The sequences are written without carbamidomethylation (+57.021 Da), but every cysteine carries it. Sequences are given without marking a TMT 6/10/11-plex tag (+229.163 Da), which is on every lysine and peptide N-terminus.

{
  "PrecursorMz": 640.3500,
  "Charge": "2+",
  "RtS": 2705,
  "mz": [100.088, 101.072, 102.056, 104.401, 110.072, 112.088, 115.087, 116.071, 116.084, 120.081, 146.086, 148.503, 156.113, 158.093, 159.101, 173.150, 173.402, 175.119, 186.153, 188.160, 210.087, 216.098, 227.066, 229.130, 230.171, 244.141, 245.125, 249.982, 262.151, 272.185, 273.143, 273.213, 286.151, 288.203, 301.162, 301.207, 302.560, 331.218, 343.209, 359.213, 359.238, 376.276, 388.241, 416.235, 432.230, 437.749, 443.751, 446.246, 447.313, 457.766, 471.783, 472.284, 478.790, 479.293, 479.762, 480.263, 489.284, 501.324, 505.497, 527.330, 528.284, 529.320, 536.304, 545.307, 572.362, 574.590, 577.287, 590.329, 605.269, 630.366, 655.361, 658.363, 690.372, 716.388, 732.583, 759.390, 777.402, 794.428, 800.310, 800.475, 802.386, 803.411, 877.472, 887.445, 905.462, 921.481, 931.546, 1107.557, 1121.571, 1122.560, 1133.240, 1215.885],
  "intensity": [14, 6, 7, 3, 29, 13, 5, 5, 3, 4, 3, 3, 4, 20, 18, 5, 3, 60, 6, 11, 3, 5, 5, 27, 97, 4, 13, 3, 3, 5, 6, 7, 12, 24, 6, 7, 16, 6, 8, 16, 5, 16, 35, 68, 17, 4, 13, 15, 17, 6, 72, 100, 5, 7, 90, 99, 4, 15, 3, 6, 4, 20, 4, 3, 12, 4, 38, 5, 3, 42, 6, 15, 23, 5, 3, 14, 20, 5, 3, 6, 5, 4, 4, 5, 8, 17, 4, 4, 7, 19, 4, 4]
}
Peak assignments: 230.171: tag ion, 175.119: y1, 577.287: b3, 690.372: b4, 777.402: b5, 158.093: y1-NH3, 921.481: y8, 359.213: b1, 446.246: b2, 759.390: b5-H2O, 112.088: immonium R-NH3, 245.125: y2-NH3, 905.462: b6, 102.056: immonium E, 331.218: a1, 101.072: immonium Q, 887.445: b6-H2O, 590.329: y5, 877.472: a6, 244.141: y2-H2O, 262.151: y2
ID: ESMISQLSR (0.99)
Mods: only the fixed ones
Elemental formula: C50[13C]4H95N14[15N]O18S
Monoisotopic mass: 1278.6805 Da
Mass error: +3.9 ppm
Cleavages seen: 8 of 8
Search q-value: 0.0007
Protein: Myosin-7B (Myh7b, A2AQP0)
Observed mass: 1278.685 Da
Residues the ladder does not order: none

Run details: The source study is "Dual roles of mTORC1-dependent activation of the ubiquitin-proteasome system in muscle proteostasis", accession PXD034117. The biological material was derived from Mus musculus. Sample conditions: material: skeletal muscle. Proteins were proteolysed with trypsin. The mass spectrometer was Q Exactive HF.